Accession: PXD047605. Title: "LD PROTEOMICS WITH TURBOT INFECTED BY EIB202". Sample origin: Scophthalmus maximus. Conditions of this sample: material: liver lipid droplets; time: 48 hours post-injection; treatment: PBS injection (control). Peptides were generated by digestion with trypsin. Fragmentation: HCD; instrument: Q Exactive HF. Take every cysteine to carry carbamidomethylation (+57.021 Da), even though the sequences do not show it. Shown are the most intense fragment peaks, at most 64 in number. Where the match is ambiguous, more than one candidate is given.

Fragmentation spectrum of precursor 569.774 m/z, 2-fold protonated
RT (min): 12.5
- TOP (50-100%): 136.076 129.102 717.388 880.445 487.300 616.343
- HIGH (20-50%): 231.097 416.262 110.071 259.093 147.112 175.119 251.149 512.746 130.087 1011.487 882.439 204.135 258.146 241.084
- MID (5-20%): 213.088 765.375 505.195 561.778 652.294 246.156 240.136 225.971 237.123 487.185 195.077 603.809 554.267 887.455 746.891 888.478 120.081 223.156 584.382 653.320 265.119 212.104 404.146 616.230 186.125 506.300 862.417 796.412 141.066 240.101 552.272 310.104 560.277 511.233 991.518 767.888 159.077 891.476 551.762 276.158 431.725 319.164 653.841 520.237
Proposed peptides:
1) EEYTEAGLAR [secure, 99%]
Calculated monoisotopic mass: 1137.5302 Da | Intensity explained: 46% | Backbone bonds with an ion: 7 of 9 | Measured neutral mass: 1137.533 Da
Interpreted peaks: Y immonium (136.08), y1 (175.12), a2 (231.10), internal-YT-CO (237.12), b2-H2O (241.08), y2 (246.16), b2 (259.09), internal-YT (265.12), b3-H2O (404.15), y4 (416.26), y8-H2O^2 (431.73), y5 (487.30), b4-H2O (505.20), y6 (616.34), y7 (717.39), y8 (880.45)